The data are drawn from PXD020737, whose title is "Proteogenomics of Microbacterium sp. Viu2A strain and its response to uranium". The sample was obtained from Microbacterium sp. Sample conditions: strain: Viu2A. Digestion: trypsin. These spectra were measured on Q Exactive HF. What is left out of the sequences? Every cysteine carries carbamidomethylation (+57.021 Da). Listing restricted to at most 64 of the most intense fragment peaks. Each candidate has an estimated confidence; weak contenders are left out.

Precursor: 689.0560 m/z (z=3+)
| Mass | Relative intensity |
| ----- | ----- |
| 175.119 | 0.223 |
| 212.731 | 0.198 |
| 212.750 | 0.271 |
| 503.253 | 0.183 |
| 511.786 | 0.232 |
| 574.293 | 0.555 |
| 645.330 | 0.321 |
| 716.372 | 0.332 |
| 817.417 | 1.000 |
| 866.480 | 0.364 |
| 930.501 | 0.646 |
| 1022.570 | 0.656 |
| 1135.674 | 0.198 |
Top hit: QGGRIPVSAVGLITAAAQAER (0.90)
Modified residues: none
Elemental formula: C88H153N29O28
Mass error: +1.1 ppm
Backbone bonds with an ion: 9 of 20
Ion assignments: 175.119 y1, 503.253 y4, 574.293 y5, 645.330 y6, 716.372 y7, 817.417 y8, 930.501 y9, 866.480 b9, 1022.570 b11, 511.786 b11++, 1135.674 b12